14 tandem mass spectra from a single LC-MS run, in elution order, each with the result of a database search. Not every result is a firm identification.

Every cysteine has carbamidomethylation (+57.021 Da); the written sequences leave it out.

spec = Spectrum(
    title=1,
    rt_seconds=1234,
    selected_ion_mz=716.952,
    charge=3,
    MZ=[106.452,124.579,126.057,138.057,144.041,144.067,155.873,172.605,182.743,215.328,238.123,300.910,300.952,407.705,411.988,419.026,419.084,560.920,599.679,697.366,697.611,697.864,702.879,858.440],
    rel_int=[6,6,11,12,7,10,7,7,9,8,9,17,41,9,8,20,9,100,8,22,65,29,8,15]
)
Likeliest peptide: not identified

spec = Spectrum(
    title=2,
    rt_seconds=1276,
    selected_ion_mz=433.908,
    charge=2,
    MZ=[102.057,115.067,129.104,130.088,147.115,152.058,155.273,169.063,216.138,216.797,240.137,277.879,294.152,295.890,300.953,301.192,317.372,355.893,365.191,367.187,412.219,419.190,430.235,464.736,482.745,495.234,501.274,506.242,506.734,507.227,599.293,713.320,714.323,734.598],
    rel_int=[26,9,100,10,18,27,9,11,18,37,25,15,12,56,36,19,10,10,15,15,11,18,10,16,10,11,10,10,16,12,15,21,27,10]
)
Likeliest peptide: not identified

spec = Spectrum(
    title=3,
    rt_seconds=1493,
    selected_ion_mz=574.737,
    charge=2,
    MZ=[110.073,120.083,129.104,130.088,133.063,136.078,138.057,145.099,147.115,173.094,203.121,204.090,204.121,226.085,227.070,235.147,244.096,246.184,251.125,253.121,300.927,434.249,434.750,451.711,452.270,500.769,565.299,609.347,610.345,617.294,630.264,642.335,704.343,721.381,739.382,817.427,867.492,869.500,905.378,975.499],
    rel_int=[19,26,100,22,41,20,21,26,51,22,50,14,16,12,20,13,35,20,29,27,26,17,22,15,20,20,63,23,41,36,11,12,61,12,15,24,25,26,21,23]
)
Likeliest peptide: no reliable match

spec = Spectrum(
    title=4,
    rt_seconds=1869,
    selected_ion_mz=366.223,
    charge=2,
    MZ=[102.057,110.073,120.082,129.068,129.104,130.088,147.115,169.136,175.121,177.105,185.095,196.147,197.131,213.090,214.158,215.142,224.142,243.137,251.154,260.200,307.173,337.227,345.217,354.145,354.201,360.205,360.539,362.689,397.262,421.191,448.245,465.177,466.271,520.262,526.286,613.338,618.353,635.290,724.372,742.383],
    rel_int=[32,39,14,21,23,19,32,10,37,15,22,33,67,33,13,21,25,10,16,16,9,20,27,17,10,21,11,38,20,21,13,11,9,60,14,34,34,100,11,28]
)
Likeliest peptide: IGLTEAK (tentative)
Identified fragments:
- y1-17, 130.088
- y1, 147.115
- y4, 448.245
- y6, 618.353

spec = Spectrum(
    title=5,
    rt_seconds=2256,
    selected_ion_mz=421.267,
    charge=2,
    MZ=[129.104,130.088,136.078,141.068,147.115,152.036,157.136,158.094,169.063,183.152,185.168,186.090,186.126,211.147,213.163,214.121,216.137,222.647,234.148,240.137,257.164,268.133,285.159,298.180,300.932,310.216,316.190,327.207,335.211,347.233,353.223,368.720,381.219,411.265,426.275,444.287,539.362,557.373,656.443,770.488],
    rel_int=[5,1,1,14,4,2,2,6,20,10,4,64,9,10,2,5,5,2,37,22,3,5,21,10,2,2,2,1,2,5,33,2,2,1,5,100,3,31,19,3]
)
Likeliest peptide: ANVIPISK (firm)
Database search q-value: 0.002 | Order not shown by the fragments: none
Identified fragments:
- y1-18, 129.104
- y1-17, 130.088
- y1, 147.115
- a2, 158.094
- b2-17, 169.063
- int. IP-28, 183.152
- int. VI-28, 185.168
- b2, 186.090
- int. NV-28, 186.126
- int. IP, 211.147
- int. VI, 213.163
- int. NV, 214.121
- y2-18, 216.137
- y4^2, 222.647
- y2, 234.148
- a3, 257.164
- b3-17, 268.133
- b3, 285.159
- int. PIS, 298.180
- int. VIP, 310.216
- int. NVI, 327.207
- y3, 347.233
- b4-17, 381.219
- int. IPIS, 411.265
- y4-18, 426.275
- y4, 444.287
- y5-18, 539.362
- y5, 557.373
- y6, 656.443
- y7, 770.488

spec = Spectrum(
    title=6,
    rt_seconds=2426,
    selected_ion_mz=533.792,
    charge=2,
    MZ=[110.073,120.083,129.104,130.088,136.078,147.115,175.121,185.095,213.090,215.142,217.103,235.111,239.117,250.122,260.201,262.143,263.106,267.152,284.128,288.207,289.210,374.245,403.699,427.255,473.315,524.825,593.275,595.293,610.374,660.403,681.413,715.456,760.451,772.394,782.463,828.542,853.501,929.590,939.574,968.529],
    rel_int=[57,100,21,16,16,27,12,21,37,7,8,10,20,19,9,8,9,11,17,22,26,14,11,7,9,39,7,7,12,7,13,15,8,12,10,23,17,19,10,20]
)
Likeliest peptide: KAMDFVLDK (tentative)
Identified fragments:
- immonium F, 120.083
- y1-17, 130.088
- y1, 147.115
- y2, 262.143
- b5, 593.275

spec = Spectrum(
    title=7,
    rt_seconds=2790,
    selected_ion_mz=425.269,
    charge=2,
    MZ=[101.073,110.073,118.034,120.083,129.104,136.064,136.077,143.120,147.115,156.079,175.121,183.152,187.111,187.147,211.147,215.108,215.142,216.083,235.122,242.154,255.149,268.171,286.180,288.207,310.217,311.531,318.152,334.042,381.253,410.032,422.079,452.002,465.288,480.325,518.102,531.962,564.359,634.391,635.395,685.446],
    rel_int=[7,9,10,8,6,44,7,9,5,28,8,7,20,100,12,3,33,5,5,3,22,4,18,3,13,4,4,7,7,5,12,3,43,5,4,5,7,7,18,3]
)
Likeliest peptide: no peptide assigned

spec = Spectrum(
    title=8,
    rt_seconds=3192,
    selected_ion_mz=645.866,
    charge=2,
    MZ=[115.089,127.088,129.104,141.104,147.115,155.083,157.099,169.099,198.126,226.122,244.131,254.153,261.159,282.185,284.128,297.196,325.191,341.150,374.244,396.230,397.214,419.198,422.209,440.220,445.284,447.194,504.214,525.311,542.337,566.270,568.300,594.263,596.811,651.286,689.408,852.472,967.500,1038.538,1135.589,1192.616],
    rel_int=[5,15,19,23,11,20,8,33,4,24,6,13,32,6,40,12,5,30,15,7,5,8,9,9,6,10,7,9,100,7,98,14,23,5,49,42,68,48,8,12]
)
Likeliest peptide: QLNESIFAQLK (speculative)
Identified fragments:
- y1, 147.115

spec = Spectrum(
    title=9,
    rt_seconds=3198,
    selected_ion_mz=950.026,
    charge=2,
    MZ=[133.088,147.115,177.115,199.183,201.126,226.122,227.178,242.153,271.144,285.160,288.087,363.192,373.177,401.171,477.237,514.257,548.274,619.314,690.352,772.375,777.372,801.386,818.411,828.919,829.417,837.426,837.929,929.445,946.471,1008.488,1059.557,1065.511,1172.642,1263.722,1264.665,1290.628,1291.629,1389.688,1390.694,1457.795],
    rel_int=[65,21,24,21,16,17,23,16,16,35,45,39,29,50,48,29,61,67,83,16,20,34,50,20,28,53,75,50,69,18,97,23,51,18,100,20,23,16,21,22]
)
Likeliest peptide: none found

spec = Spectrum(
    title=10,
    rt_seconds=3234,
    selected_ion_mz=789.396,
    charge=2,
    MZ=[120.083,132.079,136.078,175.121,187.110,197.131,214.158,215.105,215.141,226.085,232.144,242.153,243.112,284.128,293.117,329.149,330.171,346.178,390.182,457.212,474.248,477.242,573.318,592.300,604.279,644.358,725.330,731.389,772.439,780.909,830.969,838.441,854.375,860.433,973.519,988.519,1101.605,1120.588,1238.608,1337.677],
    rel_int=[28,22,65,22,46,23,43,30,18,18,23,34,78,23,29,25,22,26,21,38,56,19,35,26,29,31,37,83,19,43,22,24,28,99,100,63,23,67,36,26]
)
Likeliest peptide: no peptide assigned

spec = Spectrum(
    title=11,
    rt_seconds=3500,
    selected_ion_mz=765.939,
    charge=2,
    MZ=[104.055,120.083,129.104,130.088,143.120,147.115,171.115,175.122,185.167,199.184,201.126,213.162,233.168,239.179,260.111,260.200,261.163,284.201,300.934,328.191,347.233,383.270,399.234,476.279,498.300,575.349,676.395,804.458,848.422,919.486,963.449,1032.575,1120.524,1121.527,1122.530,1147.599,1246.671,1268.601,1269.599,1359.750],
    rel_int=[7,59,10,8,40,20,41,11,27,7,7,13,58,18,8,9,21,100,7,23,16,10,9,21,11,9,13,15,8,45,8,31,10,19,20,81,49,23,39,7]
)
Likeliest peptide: not identified

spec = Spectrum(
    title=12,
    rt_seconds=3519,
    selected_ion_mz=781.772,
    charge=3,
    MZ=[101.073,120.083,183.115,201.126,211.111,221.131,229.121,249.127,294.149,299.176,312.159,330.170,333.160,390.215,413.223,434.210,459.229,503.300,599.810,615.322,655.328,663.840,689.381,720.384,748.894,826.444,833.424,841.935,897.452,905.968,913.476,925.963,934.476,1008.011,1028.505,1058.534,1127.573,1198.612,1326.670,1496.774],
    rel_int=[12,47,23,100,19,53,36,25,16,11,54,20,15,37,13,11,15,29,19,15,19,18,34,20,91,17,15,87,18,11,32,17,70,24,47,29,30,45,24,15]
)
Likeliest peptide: no peptide assigned

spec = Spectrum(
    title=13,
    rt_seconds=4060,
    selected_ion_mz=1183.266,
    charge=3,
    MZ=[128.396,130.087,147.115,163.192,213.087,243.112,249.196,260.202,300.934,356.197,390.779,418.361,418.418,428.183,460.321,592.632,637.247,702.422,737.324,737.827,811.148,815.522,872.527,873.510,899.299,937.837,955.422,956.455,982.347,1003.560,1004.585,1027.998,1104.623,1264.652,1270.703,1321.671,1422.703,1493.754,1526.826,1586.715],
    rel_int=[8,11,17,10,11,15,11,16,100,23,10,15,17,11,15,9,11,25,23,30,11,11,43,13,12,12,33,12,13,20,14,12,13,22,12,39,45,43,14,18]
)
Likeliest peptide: QSPDPEMGIGFENALIQNIATGCTMGINQSLLK (good)
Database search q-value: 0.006 | Source protein: Glycosyltransferase (CKN69_00195, A0A7Z8G679) | Order not shown by the fragments: Q1-D4, P5-I9, G10-L15, I16-I19, G26-I27, N28-Q29, S30-L31
Identified fragments:
- y1-17, 130.087
- y1, 147.115
- int. PD, 213.087
- int. QN, 243.112
- y2, 260.202
- int. IQN, 356.197
- b4, 428.183
- y4, 460.321
- b6-17, 637.247
- y6, 702.422
- y8, 872.527
- b9, 955.422
- y9, 1003.560
- y10, 1104.623
- y11, 1264.652
- y12, 1321.671
- y13, 1422.703
- y14, 1493.754
- b15, 1586.715

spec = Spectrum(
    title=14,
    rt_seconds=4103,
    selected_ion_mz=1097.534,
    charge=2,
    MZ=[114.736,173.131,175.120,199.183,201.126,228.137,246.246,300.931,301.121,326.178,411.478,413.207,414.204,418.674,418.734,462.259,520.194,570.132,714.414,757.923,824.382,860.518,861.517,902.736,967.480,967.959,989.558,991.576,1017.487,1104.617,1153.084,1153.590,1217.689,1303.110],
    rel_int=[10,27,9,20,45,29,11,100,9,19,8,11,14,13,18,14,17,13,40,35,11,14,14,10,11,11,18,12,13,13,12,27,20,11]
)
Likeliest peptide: not identified

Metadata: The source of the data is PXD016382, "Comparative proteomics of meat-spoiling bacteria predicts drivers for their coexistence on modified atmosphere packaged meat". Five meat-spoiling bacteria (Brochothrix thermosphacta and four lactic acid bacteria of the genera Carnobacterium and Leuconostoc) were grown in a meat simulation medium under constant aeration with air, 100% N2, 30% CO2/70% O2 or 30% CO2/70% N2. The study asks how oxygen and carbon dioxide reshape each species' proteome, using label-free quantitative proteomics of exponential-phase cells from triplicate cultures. Peptides were generated by digestion with trypsin. Spectra from Q Exactive HF-X, fragmentation method HCD.